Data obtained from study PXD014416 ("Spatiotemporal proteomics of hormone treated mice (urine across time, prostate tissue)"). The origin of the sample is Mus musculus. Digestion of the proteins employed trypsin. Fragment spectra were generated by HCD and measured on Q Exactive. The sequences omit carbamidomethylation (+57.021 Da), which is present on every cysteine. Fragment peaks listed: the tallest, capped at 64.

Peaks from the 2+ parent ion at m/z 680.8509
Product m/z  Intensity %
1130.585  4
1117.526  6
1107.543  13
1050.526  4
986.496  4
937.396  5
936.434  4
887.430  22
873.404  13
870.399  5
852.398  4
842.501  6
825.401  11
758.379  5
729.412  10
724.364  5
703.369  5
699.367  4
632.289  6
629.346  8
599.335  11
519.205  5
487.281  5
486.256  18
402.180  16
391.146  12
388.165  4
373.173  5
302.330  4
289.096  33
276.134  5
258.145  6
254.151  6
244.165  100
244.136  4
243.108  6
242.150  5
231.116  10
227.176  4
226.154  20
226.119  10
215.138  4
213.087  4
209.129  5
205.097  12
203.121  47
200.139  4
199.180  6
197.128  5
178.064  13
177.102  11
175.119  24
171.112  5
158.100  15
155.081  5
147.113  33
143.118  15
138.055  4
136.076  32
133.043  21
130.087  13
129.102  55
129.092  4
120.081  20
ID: MVCQILEKDPK
Match confidence: 0.99
Chemical formula: C58H101N15O18S2; Calculated monoisotopic mass: 1359.6890 Da; Error: -1.3 ppm; Backbone bonds with an ion: 6 of 10; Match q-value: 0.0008; Residues whose order the peaks leave open: M1-V2, L6-D9
Ions assigned: 244.165: y2 | 129.102: y1-H2O | 203.121: a2 | 147.113: y1 | 133.043: imm. C(cam) | 226.154: y2-H2O | 486.256: internal-LEKD | 402.180: internal-CQI | 130.087: y1-NH3 | 391.146: b3 | 729.412: y6 | 231.116: b2 | 842.501: y7 | 1117.526: b9 | 632.289: b5 | 373.173: internal-EKD | 519.205: b4 | 388.165: internal-VCQ | 1130.585: y9